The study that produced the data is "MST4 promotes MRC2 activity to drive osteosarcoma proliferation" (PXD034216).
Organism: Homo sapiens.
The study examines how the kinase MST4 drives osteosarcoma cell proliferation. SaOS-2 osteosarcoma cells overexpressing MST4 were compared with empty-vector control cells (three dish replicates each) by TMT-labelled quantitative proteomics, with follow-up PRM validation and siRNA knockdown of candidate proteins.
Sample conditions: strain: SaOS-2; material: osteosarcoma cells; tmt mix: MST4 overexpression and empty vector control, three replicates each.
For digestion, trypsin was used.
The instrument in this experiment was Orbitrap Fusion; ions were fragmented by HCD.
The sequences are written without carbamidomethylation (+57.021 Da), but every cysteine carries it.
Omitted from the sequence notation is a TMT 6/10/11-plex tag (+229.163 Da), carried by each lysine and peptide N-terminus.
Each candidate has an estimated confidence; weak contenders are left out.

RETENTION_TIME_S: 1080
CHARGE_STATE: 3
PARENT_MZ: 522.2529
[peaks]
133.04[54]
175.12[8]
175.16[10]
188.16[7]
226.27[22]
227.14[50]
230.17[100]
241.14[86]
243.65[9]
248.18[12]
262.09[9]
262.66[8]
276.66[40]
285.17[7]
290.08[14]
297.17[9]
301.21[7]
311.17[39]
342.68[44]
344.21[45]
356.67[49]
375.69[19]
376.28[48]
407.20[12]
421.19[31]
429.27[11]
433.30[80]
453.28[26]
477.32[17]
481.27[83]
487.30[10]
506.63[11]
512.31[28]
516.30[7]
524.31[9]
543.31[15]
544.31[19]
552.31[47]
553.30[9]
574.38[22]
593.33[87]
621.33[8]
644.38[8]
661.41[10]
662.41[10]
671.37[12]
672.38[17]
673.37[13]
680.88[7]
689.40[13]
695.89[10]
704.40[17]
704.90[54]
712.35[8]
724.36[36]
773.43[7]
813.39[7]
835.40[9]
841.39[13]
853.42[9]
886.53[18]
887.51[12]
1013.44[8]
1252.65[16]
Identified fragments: 376.28 y1+, 433.30 y2+, 593.33 y3+, 297.17 y3++, 724.36 y4+, 1013.44 y6+, 344.21 b1+, 481.27 b2+, 241.14 b2++, 552.31 b3+, 276.66 b3++, 356.67 b4++, 841.39 b5+, 421.19 b5++, 835.40 y5-H2O+, 453.28 a2+, 524.31 a3+, 813.39 a5+, 262.09 int(CE-CO), 290.08 int(CE), 133.04 imm C(cam), 230.17 whole tag
Hits:
- NHACEMCGK (secure, 99%)
Mods: only the fixed ones; Elemental formula: C57[13C]8H107N17[15N]2O19S3; Calculated monoisotopic mass: 1563.7362 Da; Precursor mass error: +0.4 ppm; Backbone bonds with an ion: 8 of 8; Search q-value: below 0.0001; Residues whose order the peaks leave open: none